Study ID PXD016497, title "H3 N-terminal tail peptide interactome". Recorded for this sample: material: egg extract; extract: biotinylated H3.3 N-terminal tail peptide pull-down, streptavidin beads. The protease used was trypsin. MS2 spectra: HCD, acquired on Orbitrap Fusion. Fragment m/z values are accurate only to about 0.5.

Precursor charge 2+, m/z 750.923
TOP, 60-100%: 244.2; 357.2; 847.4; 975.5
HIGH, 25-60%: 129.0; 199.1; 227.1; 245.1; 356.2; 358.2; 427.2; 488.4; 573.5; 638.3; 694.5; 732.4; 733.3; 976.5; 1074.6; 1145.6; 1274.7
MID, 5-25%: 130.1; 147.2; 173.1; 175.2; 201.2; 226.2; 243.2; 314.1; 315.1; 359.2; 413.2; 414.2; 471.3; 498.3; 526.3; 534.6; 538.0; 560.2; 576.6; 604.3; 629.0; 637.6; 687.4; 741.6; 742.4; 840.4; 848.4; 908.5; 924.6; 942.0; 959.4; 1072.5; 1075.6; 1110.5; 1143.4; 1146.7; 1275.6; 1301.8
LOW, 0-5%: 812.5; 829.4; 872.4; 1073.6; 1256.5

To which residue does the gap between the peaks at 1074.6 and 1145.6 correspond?
Gap: 71.0 | Match: alanine (A) | Residue mass: 71.0

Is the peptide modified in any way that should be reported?
Negative.

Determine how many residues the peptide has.
14 residues long.

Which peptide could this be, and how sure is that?
LLEAVKDATNTGIR
Chance of being right: 0.99

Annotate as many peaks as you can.
975.5 y(9)
847.4 y(8)
227.1 b(2)
732.4 y(7)
1074.6 y(10)
976.5 y(9)+i
199.1 a(2)
427.2 b(4)
356.2 b(3)
573.5 y(11)^2
694.5 y(13)^2
488.4 y(9)^2
1145.6 y(11)
638.3 y(12)^2
1274.7 y(12)
848.4 y(8)+i
629.0 y(12)-H2O^2
526.3 b(5)
175.2 y(1)
1275.6 y(12)+i
1075.6 y(10)+i
538.0 y(10)^2
1146.7 y(11)+i
498.3 a(5)
471.3 b(9)^2
560.2 y(5)
840.4 b(8)
924.6 b(9)-NH3
829.4 y(8)-H2O
812.5 a(8)
1256.5 y(12)-H2O

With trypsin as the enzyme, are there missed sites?
1 skipped, after K6.

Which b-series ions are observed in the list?
b2, b3, b4, b5, b8 and b9.